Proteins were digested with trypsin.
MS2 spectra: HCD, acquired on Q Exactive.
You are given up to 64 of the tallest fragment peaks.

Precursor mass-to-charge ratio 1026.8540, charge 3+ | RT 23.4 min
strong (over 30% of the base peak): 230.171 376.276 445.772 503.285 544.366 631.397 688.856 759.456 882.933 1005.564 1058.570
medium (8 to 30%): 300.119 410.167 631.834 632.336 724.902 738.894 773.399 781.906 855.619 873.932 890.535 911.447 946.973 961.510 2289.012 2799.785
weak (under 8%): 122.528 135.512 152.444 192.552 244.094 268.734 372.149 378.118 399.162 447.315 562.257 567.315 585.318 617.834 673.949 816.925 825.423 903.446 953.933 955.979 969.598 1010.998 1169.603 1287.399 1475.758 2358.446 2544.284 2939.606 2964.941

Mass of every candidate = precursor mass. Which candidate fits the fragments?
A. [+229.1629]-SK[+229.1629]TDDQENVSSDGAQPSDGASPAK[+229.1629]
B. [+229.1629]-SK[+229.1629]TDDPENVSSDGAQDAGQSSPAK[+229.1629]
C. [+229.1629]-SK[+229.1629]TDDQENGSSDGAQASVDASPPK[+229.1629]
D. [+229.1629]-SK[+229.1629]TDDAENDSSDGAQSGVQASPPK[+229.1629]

The peptide is [+229.1629]-SK[+229.1629]TDDQENVSSDGAQPSDGASPAK[+229.1629] (A).

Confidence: near certain
Fragment matches: [(230.171, "intact tag"), (244.094, "internal DQ"), (300.119, "internal PSD"), (372.149, "internal QEN"), (376.276, "y1"), (445.772, "b4++"), (447.315, "y2"), (503.285, "b5++"), (544.366, "y3"), (567.315, "b6++"), (631.397, "y4"), (631.834, "b7++"), (632.336, "b7++ isotope"), (688.856, "b8++"), (759.456, "y6"), (773.399, "b10-NH3++"), (781.906, "b10++"), (825.423, "b11++"), (873.932, "b12-H2O++"), (882.933, "b12++"), (890.535, "b4"), (911.447, "b13++"), (946.973, "b14++"), (961.510, "y8"), (1005.564, "b5"), (1010.998, "b15++"), (1058.570, "y9"), (1169.603, "y10-NH3")]